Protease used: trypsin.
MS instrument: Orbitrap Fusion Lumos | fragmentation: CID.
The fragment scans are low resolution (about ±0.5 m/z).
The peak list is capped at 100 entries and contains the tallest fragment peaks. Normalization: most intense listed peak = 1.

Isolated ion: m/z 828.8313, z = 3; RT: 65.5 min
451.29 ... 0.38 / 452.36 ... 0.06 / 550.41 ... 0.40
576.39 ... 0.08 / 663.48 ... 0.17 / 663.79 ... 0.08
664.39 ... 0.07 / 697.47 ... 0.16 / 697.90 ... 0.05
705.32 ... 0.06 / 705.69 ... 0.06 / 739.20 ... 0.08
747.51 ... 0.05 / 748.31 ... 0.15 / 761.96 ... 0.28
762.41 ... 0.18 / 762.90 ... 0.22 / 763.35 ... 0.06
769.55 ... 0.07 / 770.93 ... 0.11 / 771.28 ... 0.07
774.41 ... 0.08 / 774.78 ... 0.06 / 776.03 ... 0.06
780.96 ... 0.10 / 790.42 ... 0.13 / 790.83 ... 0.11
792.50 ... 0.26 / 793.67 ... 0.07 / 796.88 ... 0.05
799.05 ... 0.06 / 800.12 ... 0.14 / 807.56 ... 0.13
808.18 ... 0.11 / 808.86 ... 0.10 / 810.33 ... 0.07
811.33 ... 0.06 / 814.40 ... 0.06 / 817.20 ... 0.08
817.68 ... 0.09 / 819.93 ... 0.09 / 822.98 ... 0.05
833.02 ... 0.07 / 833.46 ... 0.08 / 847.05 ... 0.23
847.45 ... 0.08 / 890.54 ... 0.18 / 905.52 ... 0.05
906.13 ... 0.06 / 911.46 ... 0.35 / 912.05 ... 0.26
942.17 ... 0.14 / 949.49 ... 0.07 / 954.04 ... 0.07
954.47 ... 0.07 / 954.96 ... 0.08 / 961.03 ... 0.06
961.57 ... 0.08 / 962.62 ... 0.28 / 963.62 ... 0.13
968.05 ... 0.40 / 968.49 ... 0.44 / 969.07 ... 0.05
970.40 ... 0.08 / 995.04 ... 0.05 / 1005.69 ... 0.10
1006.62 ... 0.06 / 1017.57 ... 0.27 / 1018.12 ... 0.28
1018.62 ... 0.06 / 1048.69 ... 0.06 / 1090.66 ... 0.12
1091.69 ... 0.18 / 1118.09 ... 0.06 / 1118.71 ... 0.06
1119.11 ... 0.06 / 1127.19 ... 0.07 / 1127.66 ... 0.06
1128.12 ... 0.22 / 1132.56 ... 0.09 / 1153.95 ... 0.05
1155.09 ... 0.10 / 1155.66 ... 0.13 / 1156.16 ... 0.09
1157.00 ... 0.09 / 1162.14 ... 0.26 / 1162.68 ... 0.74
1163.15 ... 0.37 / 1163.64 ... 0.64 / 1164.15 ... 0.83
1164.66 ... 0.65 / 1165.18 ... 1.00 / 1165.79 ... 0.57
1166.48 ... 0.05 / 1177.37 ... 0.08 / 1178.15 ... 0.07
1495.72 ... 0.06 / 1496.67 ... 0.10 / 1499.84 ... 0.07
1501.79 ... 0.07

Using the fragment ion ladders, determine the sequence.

A precursor at m/z 828.8313 with charge 3+ means a neutral mass of 2483.472 Da.

y series from the C-terminal end, starting value H2O + H+ (19.018):
y1 451.29: +432.27 = K(+304.21)
y2 550.41: +99.12 = V
y3 663.48: +113.07 = L/I
y4 792.50: +129.02 = E
y5 905.52: +113.02 = L/I
y6 962.62: +57.10 = G
y7 1091.69: +129.07 = E
The last y ion falls 1392.79 short of MH+, which corresponds to a stretch of undetermined residues

Take a proton (1.007) as the start and read the b series from the N-terminus:
b? 576.39: +575.38 = possibly D + R, after taking off the terminal +304.21
b? 705.32: +128.93 = E
b? 833.46: +128.14 = Q
b? 961.57: +128.11 = Q

The complement of y 1091.69 lies 432.23 from b 961.57: K(+304.21)

These steps get as far as {575.38}EQQK(tmtpro)EGLELVK(tmtpro), leaving the gaps open. Leu and Ile weigh the same, so both are written L.

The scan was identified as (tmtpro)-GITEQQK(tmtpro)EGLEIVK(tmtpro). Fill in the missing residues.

575.38: (tmtpro)-GIT, 575.360 by calculation
The peptide's calculated mass is 2483.478 Da.

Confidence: 0.99
Peak identities:
| m/z | ion |
|---|---|
| 451.29 | y1 |
| 550.41 | y2 |
| 663.48 | y3 |
| 792.50 | y4 |
| 905.52 | y5 |
| 962.62 | y6 |
| 1091.69 | y7 |
| 890.54 | y10²⁺ |
| 954.96 | y11²⁺ |
| 1005.69 | y12²⁺ |
| 576.39 | b3 |
| 705.32 | b4 |
| 833.46 | b5 |
| 961.57 | b6 |
| 697.47 | b7²⁺ |
| 761.96 | b8²⁺ |
| 790.42 | b9²⁺ |
| 847.05 | b10²⁺ |
| 911.46 | b11²⁺ |
| 968.49 | b12²⁺ |
| 1017.57 | b13²⁺ |
| 817.68 | y9-H2O²⁺ |
| 452.36 | y1 13C |
| 793.67 | y4 13C |
| 963.62 | y6 13C |